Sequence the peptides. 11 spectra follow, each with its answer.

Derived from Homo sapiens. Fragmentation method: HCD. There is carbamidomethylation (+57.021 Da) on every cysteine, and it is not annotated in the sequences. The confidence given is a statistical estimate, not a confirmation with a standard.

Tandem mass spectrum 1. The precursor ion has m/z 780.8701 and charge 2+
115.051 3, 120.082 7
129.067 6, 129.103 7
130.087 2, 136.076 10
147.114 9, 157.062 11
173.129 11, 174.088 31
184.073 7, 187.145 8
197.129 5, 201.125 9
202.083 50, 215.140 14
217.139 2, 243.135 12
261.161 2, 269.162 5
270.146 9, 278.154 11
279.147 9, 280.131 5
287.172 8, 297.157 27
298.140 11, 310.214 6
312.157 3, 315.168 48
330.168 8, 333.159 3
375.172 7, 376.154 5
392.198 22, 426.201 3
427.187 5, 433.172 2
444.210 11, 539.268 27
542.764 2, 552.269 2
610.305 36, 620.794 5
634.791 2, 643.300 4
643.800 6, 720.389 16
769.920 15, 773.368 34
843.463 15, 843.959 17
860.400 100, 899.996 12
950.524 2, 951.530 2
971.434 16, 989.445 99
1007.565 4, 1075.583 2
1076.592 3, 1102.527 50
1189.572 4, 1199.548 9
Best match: [Acetyl]-SKNSLESYAFNMK
Confidence in the match: strong
Also possible: SK[Acetyl]NSLESYAFNMK (very weak)
Fragment matches, taking the likeliest candidate:
imm(F): 120.082
y1-H2O: 129.103
y1-NH3: 130.087
imm(Y): 136.076
y1: 147.114
int(SL-CO): 173.129
int(NS-CO): 174.088
int(NS-H2O): 184.073
int(SL): 201.125
int(NS): 202.083
int(LE-CO): 215.140
int(LE): 243.135
y2: 278.154
int(NSL-H2O): 297.157
int(SLE-H2O): 312.157
int(NSL): 315.168
int(SLE): 330.168
int(AFN): 333.159
y3-NH3: 375.172
y3: 392.198
int(NSLE): 444.210
y4: 539.268
y9-H2O^2: 542.764
y5: 610.305
y11-H2O^2: 643.300
y11-H2O^2+i: 643.800
y6: 773.368
y7: 860.400
y8-H2O: 971.434
y8: 989.445
y9: 1102.527
y10: 1189.572

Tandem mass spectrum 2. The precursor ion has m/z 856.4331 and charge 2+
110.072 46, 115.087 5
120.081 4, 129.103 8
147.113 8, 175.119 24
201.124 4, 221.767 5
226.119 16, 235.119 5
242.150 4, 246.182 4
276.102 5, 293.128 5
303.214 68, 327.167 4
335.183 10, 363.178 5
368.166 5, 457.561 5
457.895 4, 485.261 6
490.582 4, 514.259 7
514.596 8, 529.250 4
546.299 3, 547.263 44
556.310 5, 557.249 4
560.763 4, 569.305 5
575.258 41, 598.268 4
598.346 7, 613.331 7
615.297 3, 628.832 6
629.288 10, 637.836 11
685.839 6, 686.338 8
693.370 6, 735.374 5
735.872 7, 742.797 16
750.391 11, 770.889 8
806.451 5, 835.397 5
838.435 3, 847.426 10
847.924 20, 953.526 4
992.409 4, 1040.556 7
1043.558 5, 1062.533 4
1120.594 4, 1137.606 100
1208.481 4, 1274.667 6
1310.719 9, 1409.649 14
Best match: [Gln->pyro-Glu]-QTPQHPSFLFQDKR
Confidence in the match: very strong
Also possible: none found
Fragment matches:
imm(H): 110.072
imm(F): 120.081
y1: 175.119
int(PQ): 226.119
int(HP): 235.119
y2: 303.214
int(TPQ): 327.167
int(PQH): 363.178
y4: 546.299
a5: 547.263
b5-H2O: 557.249
y9^2: 569.305
b5: 575.258
y10-H2O^2: 628.832
y10^2: 637.836
y5: 693.370
y12^2: 750.391
y6: 806.451
prec-H2O^2: 847.426
prec-NH3^2: 847.924
y7: 953.526
y8: 1040.556
y9: 1137.606
y10: 1274.667
b12: 1409.649

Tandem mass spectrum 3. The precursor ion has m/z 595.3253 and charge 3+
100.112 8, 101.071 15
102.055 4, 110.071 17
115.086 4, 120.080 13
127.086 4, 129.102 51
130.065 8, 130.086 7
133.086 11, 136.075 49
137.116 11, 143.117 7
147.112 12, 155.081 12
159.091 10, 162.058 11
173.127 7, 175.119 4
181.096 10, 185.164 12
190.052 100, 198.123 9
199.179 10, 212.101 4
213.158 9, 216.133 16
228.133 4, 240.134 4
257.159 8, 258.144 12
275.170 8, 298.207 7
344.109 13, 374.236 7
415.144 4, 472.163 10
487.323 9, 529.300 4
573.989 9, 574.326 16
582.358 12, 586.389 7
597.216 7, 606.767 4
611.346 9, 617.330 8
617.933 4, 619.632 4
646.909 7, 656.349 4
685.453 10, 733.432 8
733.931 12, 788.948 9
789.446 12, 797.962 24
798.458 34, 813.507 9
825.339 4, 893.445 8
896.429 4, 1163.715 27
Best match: [Acetyl]-M[Oxidation]ESSKPGPVQVVLVQK
Confidence in the match: very strong
Also possible: none found
Fragment matches:
imm(Q): 101.071
imm(E): 102.055
y1-H2O: 129.102
y1-NH3: 130.086
y1: 147.112
a1: 162.058
b1: 190.052
y2-H2O: 257.159
y2-NH3: 258.144
y2: 275.170
y3: 374.236
y4: 487.323
prec-CH4SO^3: 573.989
prec-CH4SO^3+i: 574.326
y11^2: 582.358
y5: 586.389
y6: 685.453
y14^2: 733.432
y14^2+i: 733.931
y15-H2O^2: 788.948
y15-NH3^2: 789.446
y15^2: 797.962
y15^2+i: 798.458
y7: 813.507
y11: 1163.715

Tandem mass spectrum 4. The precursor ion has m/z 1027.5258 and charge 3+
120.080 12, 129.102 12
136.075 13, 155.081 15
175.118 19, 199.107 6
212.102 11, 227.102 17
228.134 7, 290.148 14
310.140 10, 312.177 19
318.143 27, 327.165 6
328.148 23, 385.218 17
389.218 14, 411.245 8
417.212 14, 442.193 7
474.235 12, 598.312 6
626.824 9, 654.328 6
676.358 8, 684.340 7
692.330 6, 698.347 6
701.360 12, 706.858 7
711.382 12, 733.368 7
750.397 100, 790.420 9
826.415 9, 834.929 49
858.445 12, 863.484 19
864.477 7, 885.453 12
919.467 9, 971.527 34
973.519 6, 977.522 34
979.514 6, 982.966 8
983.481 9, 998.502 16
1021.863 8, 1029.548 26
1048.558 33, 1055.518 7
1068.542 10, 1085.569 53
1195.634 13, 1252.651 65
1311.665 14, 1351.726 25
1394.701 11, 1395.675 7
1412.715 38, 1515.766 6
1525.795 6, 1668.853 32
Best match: KQQPTQFINPETPGYVGFANLPNQVHR
Confidence in the match: very strong
Also possible: none found
Fragment matches:
b2-H2O^2: 120.080
imm(Y): 136.075
int(PG): 155.081
y1: 175.118
int(PT): 199.107
int(NP): 212.102
int(PE): 227.102
int(IN): 228.134
int(PET-H2O): 310.140
y2: 312.177
int(PGY): 318.143
int(QPT): 327.165
int(PET): 328.148
b3: 385.218
int(QFI): 389.218
y3: 411.245
int(PGYV): 417.212
int(NPET): 442.193
int(PTQF): 474.235
y10^2: 598.312
y11^2: 626.824
y12^2: 676.358
b12-NH3^2: 698.347
int(PTQFIN): 701.360
b12^2: 706.858
b6: 711.382
y6-NH3: 733.368
y6: 750.397
y15-NH3^2: 826.415
y15^2: 834.929
b7: 858.445
y7: 863.484
y16^2: 885.453
b8: 971.527
y8: 977.522
y18^2: 998.502
y9: 1048.558
y19^2: 1055.518
b9-NH3: 1068.542
b9: 1085.569
y10: 1195.634
y11: 1252.651
b11: 1311.665
y12: 1351.726
b12-H2O: 1394.701
b12-NH3: 1395.675
b12: 1412.715
y15: 1668.853

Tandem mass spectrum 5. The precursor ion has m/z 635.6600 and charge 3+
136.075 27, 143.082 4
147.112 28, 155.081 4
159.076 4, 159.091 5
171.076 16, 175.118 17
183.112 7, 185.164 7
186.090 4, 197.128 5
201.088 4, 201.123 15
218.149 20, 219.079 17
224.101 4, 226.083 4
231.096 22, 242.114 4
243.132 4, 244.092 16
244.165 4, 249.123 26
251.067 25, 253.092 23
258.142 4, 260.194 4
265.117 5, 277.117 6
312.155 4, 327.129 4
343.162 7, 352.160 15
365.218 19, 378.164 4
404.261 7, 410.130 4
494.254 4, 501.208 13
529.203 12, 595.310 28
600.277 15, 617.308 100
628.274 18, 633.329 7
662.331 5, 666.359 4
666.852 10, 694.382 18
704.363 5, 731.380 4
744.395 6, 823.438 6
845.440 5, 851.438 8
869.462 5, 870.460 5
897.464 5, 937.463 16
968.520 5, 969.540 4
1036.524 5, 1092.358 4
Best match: FEDHVKLVNEVTEFAK
Confidence in the match: very strong
Also possible: none found
Fragment matches:
y1: 147.112
y3^2: 183.112
y2-NH3: 201.123
y2: 218.149
a2: 249.123
b2: 277.117
int(VNE): 343.162
int(DHV): 352.160
y3: 365.218
int(TEF): 378.164
y4: 494.254
a4: 501.208
b4: 529.203
y5: 595.310
a5: 600.277
b5: 628.274
y6: 694.382
b7-H2O: 851.438
b7: 869.462
y15-H2O^2: 870.460
y8: 937.463
b8: 968.520
y9: 1036.524

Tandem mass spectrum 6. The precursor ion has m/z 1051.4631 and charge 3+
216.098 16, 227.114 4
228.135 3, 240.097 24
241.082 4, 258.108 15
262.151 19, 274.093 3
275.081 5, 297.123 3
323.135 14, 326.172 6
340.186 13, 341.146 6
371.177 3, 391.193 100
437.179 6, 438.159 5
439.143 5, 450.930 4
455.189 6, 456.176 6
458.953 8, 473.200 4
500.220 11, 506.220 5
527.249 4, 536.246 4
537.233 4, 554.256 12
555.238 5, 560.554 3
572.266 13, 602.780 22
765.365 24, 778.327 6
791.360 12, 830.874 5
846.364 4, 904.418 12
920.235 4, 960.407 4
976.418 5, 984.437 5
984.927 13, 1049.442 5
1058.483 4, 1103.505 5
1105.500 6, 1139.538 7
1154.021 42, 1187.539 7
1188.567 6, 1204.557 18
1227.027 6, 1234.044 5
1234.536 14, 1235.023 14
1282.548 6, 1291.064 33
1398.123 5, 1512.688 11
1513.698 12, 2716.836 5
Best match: [Acetyl]-TNTNVNCPIECFMPLDVQADREDSRE
Confidence in the match: very strong
Also possible: none found
Fragment matches:
int(NT): 216.098
int(VQ): 228.135
b2-H2O: 240.097
b2-NH3: 241.082
b2: 258.108
int(NC): 275.081
int(PLD): 326.172
int(PIE): 340.186
b3-H2O: 341.146
int(CPI): 371.177
y3: 391.193
b4-H2O: 455.189
b4-NH3: 456.176
b4: 473.200
int(CPIE): 500.220
y4: 506.220
b5-H2O: 554.256
b5-NH3: 555.238
b5: 572.266
y10^2: 602.780
y13^2: 765.365
int(PIECFM): 778.327
y6: 791.360
y14^2: 830.874
y15^2: 904.418
y8-NH3: 960.407
y16^2: 984.437
y9: 1105.500
y19^2: 1154.021
y10-NH3: 1187.539
y10: 1204.557
y20^2: 1234.044
y20^2+i: 1234.536
y21-NH3^2: 1282.548
y21^2: 1291.064
y13-NH3: 1512.688
y13-NH3+i: 1513.698

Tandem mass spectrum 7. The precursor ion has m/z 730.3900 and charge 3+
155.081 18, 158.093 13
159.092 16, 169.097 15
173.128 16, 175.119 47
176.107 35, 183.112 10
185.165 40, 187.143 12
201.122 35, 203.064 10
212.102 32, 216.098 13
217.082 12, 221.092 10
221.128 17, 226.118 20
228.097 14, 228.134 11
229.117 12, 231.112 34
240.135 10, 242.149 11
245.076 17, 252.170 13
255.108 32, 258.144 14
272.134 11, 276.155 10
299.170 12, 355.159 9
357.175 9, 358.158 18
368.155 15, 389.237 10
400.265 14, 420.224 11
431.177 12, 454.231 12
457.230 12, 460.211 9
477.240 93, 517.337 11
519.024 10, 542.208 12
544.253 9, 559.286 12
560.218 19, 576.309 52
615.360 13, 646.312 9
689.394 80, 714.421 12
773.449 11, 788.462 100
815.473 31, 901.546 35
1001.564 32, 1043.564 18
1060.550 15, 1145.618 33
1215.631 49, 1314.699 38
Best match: [Acetyl]-DSDLKKSDIDEIVLVGGSTR
Confidence in the match: strong
Also possible: none found
Fragment matches:
y1-NH3: 158.093
y1: 175.119
a2: 217.082
b2: 245.076
int(IDE): 358.158
y4: 420.224
int(SDID): 431.177
int(DEIV): 457.230
y5-NH3: 460.211
y5: 477.240
y6-NH3: 559.286
y6: 576.309
y7: 689.394
y8: 788.462
y9: 901.546
y11: 1145.618

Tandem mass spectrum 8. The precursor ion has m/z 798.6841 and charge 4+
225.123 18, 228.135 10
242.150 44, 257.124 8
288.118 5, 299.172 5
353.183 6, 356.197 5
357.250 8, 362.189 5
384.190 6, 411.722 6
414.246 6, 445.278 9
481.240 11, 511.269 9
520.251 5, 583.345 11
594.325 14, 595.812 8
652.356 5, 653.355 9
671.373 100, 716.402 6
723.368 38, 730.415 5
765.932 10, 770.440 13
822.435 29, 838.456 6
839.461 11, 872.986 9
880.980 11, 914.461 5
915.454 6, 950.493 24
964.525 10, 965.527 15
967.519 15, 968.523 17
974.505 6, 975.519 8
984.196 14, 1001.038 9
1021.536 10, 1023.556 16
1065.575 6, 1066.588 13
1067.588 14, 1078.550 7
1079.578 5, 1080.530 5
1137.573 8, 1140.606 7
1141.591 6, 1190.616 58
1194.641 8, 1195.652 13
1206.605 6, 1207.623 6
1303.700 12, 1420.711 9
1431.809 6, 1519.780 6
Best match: IQPPSAQLEVQAGQVDVKLPEGHVPEGAGLK
Confidence in the match: strong
Also possible: none found
Fragment matches:
b2-NH3: 225.123
int(VQ): 228.135
b2: 242.150
int(QAG): 257.124
int(VQA): 299.172
int(PPSA): 353.183
int(PSAQ): 384.190
y5: 445.278
int(PPSAQ): 481.240
int(PEGHV): 520.251
b6: 594.325
y12^2: 595.812
y13^2: 652.356
y7-H2O: 653.355
y7: 671.373
y14^2: 716.402
y15^2: 765.932
y8: 770.440
y17^2: 872.986
y19^2: 965.527
y29^3: 984.196
y20^2: 1001.038
y12: 1190.616
y13: 1303.700
y14: 1431.809

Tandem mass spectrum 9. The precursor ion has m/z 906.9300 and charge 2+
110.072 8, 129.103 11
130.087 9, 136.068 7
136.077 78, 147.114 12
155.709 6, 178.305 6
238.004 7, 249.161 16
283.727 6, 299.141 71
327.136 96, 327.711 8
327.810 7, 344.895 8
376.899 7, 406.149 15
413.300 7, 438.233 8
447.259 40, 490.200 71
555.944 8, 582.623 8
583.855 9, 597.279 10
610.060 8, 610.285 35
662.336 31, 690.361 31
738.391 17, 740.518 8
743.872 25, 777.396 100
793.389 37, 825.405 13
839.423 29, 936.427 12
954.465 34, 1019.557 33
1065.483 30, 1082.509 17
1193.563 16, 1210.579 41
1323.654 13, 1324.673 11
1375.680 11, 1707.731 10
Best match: YYYIQQDTKGDYQK
Confidence in the match: very strong
Also possible: none found
Fragment matches:
y1-H2O: 129.103
y1-NH3: 130.087
imm(Y): 136.077
y1: 147.114
a2: 299.141
b2: 327.136
y3: 438.233
b3: 490.200
y10-NH3^2: 597.279
y5: 610.285
y11^2: 662.336
y6: 738.391
y12^2: 743.872
y13^2: 825.405
y7: 839.423
y8-H2O: 936.427
y8: 954.465
y9-NH3: 1065.483
y9: 1082.509
y10-NH3: 1193.563
y10: 1210.579
y11: 1323.654

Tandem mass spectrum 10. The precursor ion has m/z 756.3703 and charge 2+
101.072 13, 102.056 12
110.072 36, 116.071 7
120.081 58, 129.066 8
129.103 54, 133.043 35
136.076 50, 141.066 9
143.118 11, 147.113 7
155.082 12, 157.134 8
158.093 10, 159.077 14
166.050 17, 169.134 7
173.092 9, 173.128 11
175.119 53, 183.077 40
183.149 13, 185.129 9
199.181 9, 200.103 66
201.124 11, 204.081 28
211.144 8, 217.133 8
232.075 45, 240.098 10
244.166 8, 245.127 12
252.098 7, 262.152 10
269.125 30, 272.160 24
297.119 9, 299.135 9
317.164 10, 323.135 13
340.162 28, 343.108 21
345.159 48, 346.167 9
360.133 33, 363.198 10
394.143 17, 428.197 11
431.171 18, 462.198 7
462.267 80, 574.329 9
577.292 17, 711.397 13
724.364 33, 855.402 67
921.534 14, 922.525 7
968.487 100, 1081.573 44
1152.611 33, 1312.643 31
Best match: AQCAIIMFDVTSR
Confidence in the match: very strong
Also possible: none found
Fragment matches:
imm(Q): 101.072
imm(F): 120.081
imm(C(cam)): 133.043
int(AI-CO): 157.134
y1-NH3: 158.093
int(VT-CO): 173.128
y1: 175.119
b2-NH3: 183.077
int(AI): 185.129
b2: 200.103
int(VT): 201.124
int(CA-CO): 204.081
int(CA): 232.075
y2-NH3: 245.127
y2: 262.152
b3-NH3: 343.108
int(CAI): 345.159
b3: 360.133
y3: 363.198
int(MFD): 394.143
b4: 431.171
y4: 462.267
y5: 577.292
y6: 724.364
y7: 855.402
y8: 968.487
y9: 1081.573
y10: 1152.611
y11: 1312.643

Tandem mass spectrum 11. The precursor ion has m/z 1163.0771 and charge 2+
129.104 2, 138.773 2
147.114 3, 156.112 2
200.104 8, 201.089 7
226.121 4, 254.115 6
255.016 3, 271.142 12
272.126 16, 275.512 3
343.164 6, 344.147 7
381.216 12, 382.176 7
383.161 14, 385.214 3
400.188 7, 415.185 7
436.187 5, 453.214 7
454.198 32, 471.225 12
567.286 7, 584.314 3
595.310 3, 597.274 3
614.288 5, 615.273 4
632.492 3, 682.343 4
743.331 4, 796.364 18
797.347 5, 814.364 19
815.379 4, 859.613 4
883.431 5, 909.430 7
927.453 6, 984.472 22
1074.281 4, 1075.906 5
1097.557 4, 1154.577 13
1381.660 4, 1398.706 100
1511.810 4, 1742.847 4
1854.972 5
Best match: QAAEAIDDIPFGITSNSDVFSK
Confidence in the match: very strong
Also possible: none found
Fragment matches:
y1-H2O: 129.104
y1: 147.114
b2: 200.104
int(AE): 201.089
b3-NH3: 254.115
b3: 271.142
int(AAE): 272.126
int(AAEA): 343.164
int(IDD): 344.147
y3: 381.216
b4-H2O: 382.176
b4-NH3: 383.161
int(AEAI): 385.214
b4: 400.188
int(AIDD): 415.185
b5-H2O: 453.214
b5-NH3: 454.198
b5: 471.225
b6-NH3: 567.286
b6: 584.314
y5: 595.310
y6: 682.343
b8-H2O: 796.364
b8-NH3: 797.347
b8: 814.364
y8: 883.431
b9-H2O: 909.430
b9: 927.453
y9: 984.472
y10: 1097.557
y11: 1154.577
y13-NH3: 1381.660
y13: 1398.706
y14: 1511.810